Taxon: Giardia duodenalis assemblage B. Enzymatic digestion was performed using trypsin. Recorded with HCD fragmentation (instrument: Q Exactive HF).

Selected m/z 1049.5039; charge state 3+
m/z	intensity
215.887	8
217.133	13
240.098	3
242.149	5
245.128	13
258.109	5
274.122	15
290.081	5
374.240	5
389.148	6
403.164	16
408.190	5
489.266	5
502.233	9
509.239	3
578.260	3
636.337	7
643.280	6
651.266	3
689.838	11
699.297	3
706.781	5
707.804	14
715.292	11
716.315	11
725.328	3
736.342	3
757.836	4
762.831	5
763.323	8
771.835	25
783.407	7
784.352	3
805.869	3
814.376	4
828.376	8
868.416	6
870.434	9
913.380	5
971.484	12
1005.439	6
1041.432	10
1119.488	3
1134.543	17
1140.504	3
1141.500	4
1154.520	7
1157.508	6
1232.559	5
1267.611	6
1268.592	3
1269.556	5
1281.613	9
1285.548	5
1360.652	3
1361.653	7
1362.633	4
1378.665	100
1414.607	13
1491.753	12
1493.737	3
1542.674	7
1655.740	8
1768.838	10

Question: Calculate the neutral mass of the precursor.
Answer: 3145.490 Da, which is the difference m/z − 1.00728 multiplied by 3.

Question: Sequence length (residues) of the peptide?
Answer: Number of residues: 26.

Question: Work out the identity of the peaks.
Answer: 217.133 (int PF-CO); 240.098 (int QE-H2O); 242.149 (int QI); 245.128 (int PF); 258.109 (int QE); 274.122 (b2); 290.081 (int C[Carbamidomethyl]E); 374.240 (y3); 389.148 (int C[Carbamidomethyl]EV); 403.164 (b3); 408.190 (int PFY); 489.266 (y4); 502.233 (b4); 509.239 (int PFYT); 636.337 (y5); 643.280 (b11^2); 689.838 (y11^2); 699.297 (b12-NH3^2); 707.804 (b12^2); 736.342 (b6); 762.831 (b13-H2O^2); 763.323 (b13-NH3^2); 771.835 (b13^2); 783.407 (y6); 828.376 (b14^2); 870.434 (y7); 971.484 (y8); 1134.543 (y9); 1157.508 (b10); 1281.613 (y10); 1285.548 (b11); 1360.652 (y11-H2O); 1361.653 (y11-NH3); 1378.665 (y11); 1414.607 (b12); 1491.753 (y12); 1542.674 (b13); 1655.740 (b14); 1768.838 (b15)

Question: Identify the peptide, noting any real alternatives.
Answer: IC[Carbamidomethyl]EVPHGSYNQEQIIPFYTSFFDNLK
Match confidence: near certain

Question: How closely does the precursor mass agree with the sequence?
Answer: From the calculated m/z, 1049.5025, an error of +1.4 ppm follows.